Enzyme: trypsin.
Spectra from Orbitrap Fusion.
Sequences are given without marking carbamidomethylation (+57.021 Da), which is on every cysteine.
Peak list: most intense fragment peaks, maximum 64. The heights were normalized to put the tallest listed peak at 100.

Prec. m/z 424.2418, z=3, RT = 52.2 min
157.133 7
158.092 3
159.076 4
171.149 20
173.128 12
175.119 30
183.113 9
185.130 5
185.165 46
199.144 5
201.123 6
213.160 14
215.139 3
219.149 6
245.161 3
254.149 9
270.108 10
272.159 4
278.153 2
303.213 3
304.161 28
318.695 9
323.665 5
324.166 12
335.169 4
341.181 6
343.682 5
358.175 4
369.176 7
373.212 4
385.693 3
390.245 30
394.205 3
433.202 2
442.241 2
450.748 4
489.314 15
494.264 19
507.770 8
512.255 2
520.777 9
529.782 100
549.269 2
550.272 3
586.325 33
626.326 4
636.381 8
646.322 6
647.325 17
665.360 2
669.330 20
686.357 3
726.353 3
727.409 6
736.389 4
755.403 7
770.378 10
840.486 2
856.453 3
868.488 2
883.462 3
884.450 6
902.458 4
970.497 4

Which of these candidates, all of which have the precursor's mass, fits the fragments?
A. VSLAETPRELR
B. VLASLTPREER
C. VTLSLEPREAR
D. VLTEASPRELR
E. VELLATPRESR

B
The matched b and y ions number 3 for A, 11 for B, 3 for C, 4 for D and 2 for E.

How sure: 0.99
Marked peaks: 175.119 = y1+, 304.161 = y2+, 433.202 = y3+, 686.357 = y5+, 343.682 = y5++, 394.205 = y6++, 450.748 = y7++, 494.264 = y8++, 529.782 = y9++, 586.325 = y10++, 213.160 = b2+, 158.092 = y1-NH3+, 669.330 = y5-NH3+, 335.169 = y5-NH3++, 770.378 = y6-NH3+, 385.693 = y6-NH3++, 883.462 = y7-NH3+, 970.497 = y8-NH3+, 520.777 = y9-H2O++, 185.165 = a2+, 157.133 = int(LA-CO), 159.076 = int(AS), 173.128 = int(SL-CO), 183.113 = int(SL-H2O), 185.130 = int(LA), 201.123 = int(SL), 215.139 = int(LT), 254.149 = int(LAS-H2O), 272.159 = int(LAS)